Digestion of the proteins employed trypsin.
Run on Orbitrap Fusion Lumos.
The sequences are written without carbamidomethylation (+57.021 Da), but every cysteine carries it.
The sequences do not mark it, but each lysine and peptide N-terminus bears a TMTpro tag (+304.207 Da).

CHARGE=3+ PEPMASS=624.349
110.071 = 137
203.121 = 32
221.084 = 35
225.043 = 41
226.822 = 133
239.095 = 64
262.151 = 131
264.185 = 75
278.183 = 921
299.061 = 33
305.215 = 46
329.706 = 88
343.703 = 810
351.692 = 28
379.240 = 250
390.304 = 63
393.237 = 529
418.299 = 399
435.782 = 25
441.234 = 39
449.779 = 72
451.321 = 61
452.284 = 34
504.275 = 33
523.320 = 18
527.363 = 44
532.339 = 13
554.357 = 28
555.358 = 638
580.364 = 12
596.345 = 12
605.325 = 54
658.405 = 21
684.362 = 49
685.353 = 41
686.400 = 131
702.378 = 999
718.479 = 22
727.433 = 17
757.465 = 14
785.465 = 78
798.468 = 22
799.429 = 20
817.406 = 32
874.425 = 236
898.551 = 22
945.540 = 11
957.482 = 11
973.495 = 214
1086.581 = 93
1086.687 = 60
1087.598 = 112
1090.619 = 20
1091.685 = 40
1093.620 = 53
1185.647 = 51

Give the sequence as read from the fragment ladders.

Precursor record: m/z 624.349 | charge 3+ | neutral mass 1870.025 Da.

y-ion ladder, read starting at the C-terminus, from H2O plus a proton (19.018):
y2 262.151: +243.133 = a gap consistent with R + S
y4 504.275: +242.124 = a gap consistent with E + L/I
y5 605.325: +101.050 = T
y6 702.378: +97.053 = P
y7 817.406: +115.028 = D
y8 874.425: +57.019 = G
y9 973.495: +99.070 = V
y10 1086.581: +113.086 = L/I
y11 1185.647: +99.066 = V
From the last y ion to the whole peptide (MH+): 685.39 = a stretch that the mass alone does not identify

b series, N-terminal end first, starting from the mass of a proton (1.007):
b1 418.299: +417.292 = L/I with the terminal +304.21
b2 555.358: +137.059 = H
b3 686.400: +131.042 = M
b4 785.465: +99.065 = V
b5 898.551: +113.086 = L/I

Result: LHMVLVGDPT<242.124><243.133>, incomplete where a mass is shown. Read L as L or I.

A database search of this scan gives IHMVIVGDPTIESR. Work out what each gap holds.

242.124 = IE (calculated 242.127)
243.133 = SR (calculated 243.133)
Whole peptide: calculated 1870.031 Da, measured 1870.025.

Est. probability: 0.99
Assignments: 110.071 [immonium H], 262.151 [y_2], 278.183 [b_2++], 305.215 [cleaved tag], 343.703 [b_3++], 351.692 [y_6++], 390.304 [a_1], 393.237 [b_4++], 418.299 [b_1], 441.234 [int(PTIE)], 449.779 [b_5++], 504.275 [y_4], 527.363 [a_2], 555.358 [b_2], 605.325 [y_5], 658.405 [a_3], 684.362 [y_6-H2O], 685.353 [y_6-NH3], 686.400 [b_3], 702.378 [y_6], 785.465 [b_4], 817.406 [y_7], 874.425 [y_8], 898.551 [b_5], 973.495 [y_9], 1086.581 [y_10], 1185.647 [y_11]